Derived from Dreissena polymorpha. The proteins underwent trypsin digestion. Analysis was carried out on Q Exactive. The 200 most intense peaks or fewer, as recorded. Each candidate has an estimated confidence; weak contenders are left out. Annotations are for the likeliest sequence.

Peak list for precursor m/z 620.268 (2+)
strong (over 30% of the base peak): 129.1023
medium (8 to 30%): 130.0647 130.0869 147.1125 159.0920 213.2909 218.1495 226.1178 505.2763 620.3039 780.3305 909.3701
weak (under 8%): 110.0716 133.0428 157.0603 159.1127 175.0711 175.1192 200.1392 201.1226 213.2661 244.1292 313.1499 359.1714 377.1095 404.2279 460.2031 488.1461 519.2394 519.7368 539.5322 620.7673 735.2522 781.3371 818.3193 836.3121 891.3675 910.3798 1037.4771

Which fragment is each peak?
147.1125 (y1), 218.1495 (y2), 404.2279 (y3), 505.2763 (y4), 780.3305 (y6), 909.3701 (y7), 1037.4771 (y8), 519.2394 (y8++), 460.2031 (b4), 836.3121 (b7), 129.1023 (y1-H2O), 130.0869 (y1-NH3), 200.1392 (y2-H2O), 201.1226 (y2-NH3), 891.3675 (y7-H2O), 313.1499 (b3-H2O), 175.0711 (a2), 244.1292 (int DK), 359.1714 (int TWA), 377.1095 (int C[+57.0215]DT), 133.0428 (C(cam) immonium), 159.0920 (W immonium), 519.7368 (y8++ M+1), 781.3371 (y6 M+1), 910.3798 (y7 M+1)

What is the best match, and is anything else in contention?
1. SDKEC[+57.0215]DTWAK, 0.99

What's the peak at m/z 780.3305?
What appears at m/z 780.3305 is y6, namely the last 6 residues (CDTWAK), charge 1+.

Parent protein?
Metalloendopeptidase (DPMN_132826, A0A9D4FVU7), residues 629 to 638; number of other genes with the same peptide: 2.

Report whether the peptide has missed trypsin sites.
1, on the C-terminal side of K3.